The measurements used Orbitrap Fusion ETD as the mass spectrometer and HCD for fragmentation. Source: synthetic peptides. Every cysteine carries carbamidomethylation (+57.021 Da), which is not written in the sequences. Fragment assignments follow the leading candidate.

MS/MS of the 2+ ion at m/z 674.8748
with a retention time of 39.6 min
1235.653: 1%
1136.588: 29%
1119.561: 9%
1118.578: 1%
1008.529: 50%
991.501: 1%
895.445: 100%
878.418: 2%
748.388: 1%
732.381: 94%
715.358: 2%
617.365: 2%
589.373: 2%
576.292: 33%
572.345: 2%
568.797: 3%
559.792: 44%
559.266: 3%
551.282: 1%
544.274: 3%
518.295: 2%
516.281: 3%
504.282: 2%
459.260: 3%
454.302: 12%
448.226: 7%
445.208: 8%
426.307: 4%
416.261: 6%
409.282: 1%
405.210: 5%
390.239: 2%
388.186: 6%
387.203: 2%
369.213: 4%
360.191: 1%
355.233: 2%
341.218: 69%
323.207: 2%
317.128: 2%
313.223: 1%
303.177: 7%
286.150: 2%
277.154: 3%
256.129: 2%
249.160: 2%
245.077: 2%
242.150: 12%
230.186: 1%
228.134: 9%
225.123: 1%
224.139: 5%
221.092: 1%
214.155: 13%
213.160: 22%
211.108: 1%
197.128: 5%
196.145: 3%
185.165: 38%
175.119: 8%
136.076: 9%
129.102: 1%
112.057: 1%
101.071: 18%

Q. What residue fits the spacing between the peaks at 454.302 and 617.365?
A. Spacing 163.063 -> tyrosine (Y), residue mass 163.063.

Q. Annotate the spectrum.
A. 175.119 (y(1) +R), 303.177 (y(2) +Q), 416.261 (y(3) +I), 576.292 (y(4) +C), 732.381 (y(6) +GV), 895.445 (y(7) +Y), 448.226 (y(7)^2+), 1008.529 (y(8) +L), 1136.588 (y(9) +Q), 568.797 (y(9)^2+), 1235.653 (y(10) +V), 213.160 (b(2) +LV), 341.218 (b(3) +Q), 454.302 (b(4) +L), 617.365 (b(5) +Y), 286.150 (y(2)-NH3), 559.266 (y(4)-NH3), 715.358 (y(6)-NH3), 878.418 (y(7)-NH3), 991.501 (y(8)-NH3), 1119.561 (y(9)-NH3), 323.207 (b(3)-H2O), 185.165 (a(2)), 313.223 (a(3)), 426.307 (a(4)), 589.373 (a(5)), 214.155 (internal-QL-CO), 221.092 (internal-YG), 228.134 (internal-VQ), 242.150 (internal-QL), 249.160 (internal-LY-CO), 277.154 (internal-LY), 317.128 (internal-GVC), 405.210 (internal-QLY), 504.282 (internal-VQLY), 101.071 (Imm-Q), 136.076 (Imm-Y)

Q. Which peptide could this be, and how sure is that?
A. LVQLYGVCIQR
Confidence: very high, 99%

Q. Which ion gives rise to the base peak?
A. It is y(7) at m/z 895.445: the last 7 residues (YGVCIQR), charge 1+.